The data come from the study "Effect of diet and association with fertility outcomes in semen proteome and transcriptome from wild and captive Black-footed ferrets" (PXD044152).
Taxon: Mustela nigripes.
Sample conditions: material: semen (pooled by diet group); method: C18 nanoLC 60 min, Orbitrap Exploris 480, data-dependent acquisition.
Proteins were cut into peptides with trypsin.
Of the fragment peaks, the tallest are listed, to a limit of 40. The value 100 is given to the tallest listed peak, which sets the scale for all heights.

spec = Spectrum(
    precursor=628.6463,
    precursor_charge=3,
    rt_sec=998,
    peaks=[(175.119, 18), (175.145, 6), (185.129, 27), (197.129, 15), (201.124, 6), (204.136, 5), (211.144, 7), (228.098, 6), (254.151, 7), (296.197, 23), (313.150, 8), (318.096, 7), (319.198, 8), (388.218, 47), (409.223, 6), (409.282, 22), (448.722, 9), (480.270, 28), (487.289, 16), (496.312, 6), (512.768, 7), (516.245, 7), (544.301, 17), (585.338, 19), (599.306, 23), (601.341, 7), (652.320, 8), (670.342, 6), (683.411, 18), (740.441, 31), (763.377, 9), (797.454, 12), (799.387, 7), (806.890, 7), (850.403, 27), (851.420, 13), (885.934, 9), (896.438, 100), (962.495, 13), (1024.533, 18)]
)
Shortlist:
1) LASSADDSLKPFGDAPHR | high
Modified residues: none; Elemental formula: C81H126N24O28; Matched intensity: 47%; Backbone bonds with an ion: 11 of 17; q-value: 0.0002; Observed mass: 1882.917 Da; Stretches of unproven order: A5-D6, D7-L9, G13-D14, A15-H17
Explained peaks:
y8	896.438
y4	480.270
y16^2+	850.403
b2	185.129
y9	1024.533
y1	175.119
y8^2+	448.722
y14^2+	763.377
y17^2+	885.934
y6	652.320
b3-H2O	254.151
y9^2+	512.768
internal DDS	318.096
y7	799.387
y15^2+	806.890
y12^2+	670.342
internal SL	201.124